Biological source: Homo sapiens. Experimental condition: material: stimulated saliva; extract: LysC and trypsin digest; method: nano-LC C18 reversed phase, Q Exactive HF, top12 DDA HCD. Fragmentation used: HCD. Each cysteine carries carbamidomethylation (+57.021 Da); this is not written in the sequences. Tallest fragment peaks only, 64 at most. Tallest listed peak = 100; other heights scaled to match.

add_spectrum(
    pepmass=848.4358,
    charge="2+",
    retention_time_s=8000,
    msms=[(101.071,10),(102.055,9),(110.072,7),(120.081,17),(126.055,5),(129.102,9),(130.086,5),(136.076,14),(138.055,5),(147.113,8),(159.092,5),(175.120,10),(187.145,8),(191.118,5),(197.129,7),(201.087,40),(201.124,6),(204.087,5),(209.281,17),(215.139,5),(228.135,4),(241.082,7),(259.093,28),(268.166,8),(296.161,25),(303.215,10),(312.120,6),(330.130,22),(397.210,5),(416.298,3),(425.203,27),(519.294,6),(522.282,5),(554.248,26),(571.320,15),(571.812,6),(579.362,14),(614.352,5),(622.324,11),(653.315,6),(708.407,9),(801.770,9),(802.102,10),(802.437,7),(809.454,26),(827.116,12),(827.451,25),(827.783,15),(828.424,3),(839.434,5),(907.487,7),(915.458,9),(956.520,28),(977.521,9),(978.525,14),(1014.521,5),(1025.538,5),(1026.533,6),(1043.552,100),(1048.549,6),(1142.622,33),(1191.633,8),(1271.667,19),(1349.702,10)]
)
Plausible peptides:
* (pyro)-QLAEEVSFTEYIRK	0.99
Molecular formula: C77H118N18O25; Calculated mass: 1694.8516 Da; Explained intensity: 67%; From protein: Transmembrane protease serine 11B (TMPRSS11B, Q86T26); Protein positions: 275-288; Taxon: Homo sapiens
Peak assignments:
101.071 → immonium Q
102.055 → immonium E
120.081 → immonium F
129.102 → y1-H2O
130.086 → y1-NH3
136.076 → immonium Y
147.113 → y1
197.129 → a2
201.087 → internal AE
241.082 → internal EE-H2O
259.093 → internal EE
268.166 → a3
296.161 → b3
303.215 → y2
312.120 → internal AEE-H2O
330.130 → internal AEE
397.210 → a4
416.298 → y3
425.203 → b4
522.282 → y8++
554.248 → b5
571.812 → y9++
579.362 → y4
653.315 → b6
708.407 → y5
809.454 → y6
839.434 → p-H2O++
956.520 → y7
1025.538 → y8-H2O
1026.533 → y8-NH3
1043.552 → y8
1142.622 → y9
1271.667 → y10